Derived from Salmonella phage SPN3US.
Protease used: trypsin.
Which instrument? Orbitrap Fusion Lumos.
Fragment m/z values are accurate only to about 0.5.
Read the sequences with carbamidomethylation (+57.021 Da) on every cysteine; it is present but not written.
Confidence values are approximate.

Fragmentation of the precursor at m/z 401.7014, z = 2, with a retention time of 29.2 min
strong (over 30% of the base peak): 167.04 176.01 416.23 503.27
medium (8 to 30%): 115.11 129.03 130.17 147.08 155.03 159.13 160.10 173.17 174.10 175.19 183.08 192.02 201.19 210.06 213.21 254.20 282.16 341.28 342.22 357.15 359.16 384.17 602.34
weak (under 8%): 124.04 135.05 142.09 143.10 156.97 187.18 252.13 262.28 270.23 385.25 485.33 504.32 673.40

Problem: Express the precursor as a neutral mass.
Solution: The neutral mass is 801.388 Da, from (m/z − 1.00728) × 2.

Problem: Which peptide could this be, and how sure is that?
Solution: EAVSGPDK [high, 99%]

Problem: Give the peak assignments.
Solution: y5 at 503.27, y4 at 416.23, y3 at 359.16, y6 at 602.34, y1-H2O at 129.03, a2 at 173.17, b2-H2O at 183.08, b2 at 201.19, y1 at 147.08, y3-H2O at 341.28, b3-H2O at 282.16, y2 at 262.28, y5 2+ at 252.13, y5-H2O at 485.33, y7 at 673.40, y5 isotope at 504.32

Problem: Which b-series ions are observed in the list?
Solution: b2.

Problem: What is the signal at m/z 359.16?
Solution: m/z 359.16 is y3: the last 3 residues (PDK), charge 1+.